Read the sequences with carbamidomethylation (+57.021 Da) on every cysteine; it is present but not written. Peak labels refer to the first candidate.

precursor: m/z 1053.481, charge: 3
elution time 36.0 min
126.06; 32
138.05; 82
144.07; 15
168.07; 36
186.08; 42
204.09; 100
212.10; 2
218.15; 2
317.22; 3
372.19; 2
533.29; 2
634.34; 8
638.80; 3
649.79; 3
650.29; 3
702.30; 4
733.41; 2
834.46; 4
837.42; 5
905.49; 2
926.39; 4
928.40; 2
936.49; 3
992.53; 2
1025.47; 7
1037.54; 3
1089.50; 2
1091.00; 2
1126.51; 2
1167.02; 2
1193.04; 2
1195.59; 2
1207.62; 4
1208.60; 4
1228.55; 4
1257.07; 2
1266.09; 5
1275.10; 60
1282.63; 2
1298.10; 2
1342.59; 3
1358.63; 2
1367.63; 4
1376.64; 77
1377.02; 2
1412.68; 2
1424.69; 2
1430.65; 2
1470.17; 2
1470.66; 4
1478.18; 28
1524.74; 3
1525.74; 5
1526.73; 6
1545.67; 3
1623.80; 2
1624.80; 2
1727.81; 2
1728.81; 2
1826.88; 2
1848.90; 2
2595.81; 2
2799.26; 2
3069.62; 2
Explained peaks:
mz,ion
218.15,y2+
317.22,y3+
533.29,y5+
634.34,y6+
733.41,y7+
834.46,y8+
905.49,y9+
992.53,y10+
1207.62,y12+
1524.74,y15+
1623.80,y16+
1089.50,y21++
372.19,b5+
702.30,b8+
926.39,b10+
1025.47,b11+
1126.51,b12+
1342.59,b14+
1470.66,b15+
212.10,b3-H2O+
1193.04,b25-H2O++
138.05,HexNAc fragment
144.07,HexNAc fragment
168.07,HexNAc-2H2O
186.08,HexNAc-H2O
204.09,HexNAc
1275.10,Y0++
1376.64,Y1++
1525.74,y15+ isotope
1526.73,y15+ 2nd isotope
1624.80,y16+ isotope
Interpretation: ASAAASQDSHVTTDQSSATVTSEVAK plus O-linked sugar of composition HexNAc3 (+609.238 Da), site not determined (0.90)

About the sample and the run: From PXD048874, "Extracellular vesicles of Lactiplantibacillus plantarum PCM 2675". Sample details: organism: Lactiplantibacillus plantarum; strain: PCM 2675; material: extracellular vesicles; medium: MRS agar. The sample was digested using trypsin. Acquisition instrument: Q Exactive HF.